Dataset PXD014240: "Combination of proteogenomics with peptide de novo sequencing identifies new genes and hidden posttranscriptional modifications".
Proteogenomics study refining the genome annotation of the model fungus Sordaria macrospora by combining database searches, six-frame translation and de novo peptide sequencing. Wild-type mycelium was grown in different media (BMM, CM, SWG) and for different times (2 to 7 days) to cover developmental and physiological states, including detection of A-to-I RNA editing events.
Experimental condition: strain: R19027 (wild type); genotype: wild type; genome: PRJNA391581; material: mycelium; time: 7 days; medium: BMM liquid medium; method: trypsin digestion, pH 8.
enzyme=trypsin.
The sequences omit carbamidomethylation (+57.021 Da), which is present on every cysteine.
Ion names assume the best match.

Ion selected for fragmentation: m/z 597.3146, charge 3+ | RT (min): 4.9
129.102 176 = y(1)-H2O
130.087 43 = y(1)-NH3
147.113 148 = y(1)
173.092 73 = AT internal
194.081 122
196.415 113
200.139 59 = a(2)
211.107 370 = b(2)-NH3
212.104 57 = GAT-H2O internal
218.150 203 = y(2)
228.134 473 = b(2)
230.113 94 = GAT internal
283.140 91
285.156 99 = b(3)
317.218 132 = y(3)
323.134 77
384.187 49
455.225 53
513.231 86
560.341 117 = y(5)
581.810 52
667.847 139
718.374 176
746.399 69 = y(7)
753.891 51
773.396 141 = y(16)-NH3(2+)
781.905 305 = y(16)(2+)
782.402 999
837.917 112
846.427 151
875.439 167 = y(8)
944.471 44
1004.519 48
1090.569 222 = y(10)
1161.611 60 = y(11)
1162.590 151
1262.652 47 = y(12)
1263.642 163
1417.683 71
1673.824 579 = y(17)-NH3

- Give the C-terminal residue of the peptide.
  It is lysine (K).

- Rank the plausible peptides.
  VQGATATASKEAN[Deamidated]KDVAK (prob. 0.98)

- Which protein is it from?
  Glucose-repressible protein (SMACR_02601, A0A8S9A659), residues 15 to 32.